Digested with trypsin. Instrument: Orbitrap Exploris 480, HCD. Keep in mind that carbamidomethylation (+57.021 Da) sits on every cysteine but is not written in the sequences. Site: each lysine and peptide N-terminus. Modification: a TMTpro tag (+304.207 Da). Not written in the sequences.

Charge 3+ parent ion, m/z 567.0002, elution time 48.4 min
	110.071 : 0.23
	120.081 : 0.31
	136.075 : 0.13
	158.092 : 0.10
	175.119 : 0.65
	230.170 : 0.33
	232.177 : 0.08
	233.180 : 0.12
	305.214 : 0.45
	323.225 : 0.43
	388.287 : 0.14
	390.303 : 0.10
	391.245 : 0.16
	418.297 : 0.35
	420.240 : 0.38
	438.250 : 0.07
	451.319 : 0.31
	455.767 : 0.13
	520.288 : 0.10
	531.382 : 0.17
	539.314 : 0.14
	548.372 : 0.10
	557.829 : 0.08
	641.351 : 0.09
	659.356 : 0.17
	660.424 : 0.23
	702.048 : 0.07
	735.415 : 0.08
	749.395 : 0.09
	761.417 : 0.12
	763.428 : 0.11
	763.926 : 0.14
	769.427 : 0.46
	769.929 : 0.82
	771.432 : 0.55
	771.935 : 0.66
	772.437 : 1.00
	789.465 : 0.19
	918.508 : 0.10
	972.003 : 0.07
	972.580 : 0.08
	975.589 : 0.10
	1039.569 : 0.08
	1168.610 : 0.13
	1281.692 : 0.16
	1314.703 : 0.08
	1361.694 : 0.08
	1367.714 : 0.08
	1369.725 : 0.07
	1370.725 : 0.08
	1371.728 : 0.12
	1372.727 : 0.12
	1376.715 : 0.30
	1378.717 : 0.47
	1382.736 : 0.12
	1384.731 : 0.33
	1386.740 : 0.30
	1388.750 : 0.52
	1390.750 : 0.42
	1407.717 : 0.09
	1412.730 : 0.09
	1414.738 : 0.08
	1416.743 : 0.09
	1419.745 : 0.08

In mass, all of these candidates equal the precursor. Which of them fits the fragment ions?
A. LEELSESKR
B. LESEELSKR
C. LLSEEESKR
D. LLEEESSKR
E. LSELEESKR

D.

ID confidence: 99%
Annotation: 175.12 -> y1, 391.25 -> y4++, 455.77 -> y5++, 1039.57 -> y6, 520.29 -> y6++, 1168.61 -> y7, 1281.69 -> y8, 641.35 -> y8++, 418.30 -> b1, 531.38 -> b2, 660.42 -> b3, 789.47 -> b4, 918.51 -> b5, 158.09 -> y1-NH3, 390.30 -> a1, 305.21 -> cleaved tag